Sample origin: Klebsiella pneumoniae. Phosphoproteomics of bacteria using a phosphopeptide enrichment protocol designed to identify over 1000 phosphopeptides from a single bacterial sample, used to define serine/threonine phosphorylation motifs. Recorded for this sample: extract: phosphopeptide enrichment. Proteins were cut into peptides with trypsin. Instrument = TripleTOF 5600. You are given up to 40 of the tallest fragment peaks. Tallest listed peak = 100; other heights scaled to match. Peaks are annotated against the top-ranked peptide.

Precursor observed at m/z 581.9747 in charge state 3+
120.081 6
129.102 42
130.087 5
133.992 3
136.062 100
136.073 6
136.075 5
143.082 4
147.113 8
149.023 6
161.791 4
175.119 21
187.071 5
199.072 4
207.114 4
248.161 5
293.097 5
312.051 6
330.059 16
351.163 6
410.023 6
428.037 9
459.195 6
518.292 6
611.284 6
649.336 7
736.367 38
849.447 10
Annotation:
- y1, 175.119
- y4, 518.292
- y5, 649.336
- y6, 736.367
- y7, 849.447
Peptide matches:
- KIPEQNNALSMELTR: 90%
Modifications: none
Molecular formula: C73H126N22O25S
Precursor mass error: +2.1 ppm
Explained intensity: 23%
Backbone bonds with an ion: 5 of 14
Precursor neutral mass: 1742.902 Da
Residues the ladder does not order: K1-A8, E12-T14